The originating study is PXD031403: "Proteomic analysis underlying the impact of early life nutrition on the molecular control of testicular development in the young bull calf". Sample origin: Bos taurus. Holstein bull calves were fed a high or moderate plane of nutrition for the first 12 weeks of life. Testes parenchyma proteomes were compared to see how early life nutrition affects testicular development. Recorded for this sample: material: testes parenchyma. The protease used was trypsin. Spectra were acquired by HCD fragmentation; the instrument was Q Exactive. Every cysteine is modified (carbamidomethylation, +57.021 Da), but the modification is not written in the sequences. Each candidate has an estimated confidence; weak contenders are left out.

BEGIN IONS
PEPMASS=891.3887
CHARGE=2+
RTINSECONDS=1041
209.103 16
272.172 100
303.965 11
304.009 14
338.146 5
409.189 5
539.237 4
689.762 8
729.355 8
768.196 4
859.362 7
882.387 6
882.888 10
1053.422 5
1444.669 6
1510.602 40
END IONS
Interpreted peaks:
y2 +PR: 272.17
y7: 729.36
b2 +HA: 209.10
b3 +E: 338.15
b12: 1053.42
b17: 1510.60
precursor-H2O(2+): 882.39
precursor-H2O(2+) iso1: 882.89
Candidate sequences: {"HAEASSGSGPGDTGPSDPR": "probable, 90%"}
Modified residues: none; Monoisotopic mass: 1780.7612 Da; Mass error: +0.9 ppm; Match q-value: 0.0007; Neutral mass: 1780.763 Da; Stretches of unproven order: H1-A2, A4-D12, T13-D17, P18-R19